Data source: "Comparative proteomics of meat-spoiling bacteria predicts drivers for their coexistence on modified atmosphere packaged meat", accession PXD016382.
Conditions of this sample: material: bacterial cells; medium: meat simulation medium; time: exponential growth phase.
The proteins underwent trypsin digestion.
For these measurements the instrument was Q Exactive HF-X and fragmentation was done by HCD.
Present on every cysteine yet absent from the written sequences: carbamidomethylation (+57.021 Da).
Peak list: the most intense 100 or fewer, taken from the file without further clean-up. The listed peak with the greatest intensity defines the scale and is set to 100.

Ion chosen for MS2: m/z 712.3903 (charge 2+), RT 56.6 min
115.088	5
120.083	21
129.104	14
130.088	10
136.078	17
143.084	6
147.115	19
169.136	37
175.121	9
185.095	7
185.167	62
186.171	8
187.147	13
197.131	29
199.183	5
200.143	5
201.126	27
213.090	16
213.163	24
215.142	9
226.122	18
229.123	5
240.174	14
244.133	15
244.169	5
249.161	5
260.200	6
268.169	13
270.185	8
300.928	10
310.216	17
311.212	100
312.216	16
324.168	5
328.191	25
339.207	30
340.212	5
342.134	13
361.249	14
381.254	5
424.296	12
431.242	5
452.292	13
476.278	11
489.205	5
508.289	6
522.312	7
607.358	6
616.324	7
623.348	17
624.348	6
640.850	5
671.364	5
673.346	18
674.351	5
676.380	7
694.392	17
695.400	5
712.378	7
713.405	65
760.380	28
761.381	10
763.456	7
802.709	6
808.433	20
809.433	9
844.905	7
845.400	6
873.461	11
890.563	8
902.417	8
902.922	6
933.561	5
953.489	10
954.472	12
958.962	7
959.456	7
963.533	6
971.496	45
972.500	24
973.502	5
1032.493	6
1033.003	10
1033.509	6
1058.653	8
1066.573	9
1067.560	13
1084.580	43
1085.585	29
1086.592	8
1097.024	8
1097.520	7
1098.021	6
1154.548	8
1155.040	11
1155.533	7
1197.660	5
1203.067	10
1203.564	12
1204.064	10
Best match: no peptide assigned
Precursor neutral mass: 1422.766 Da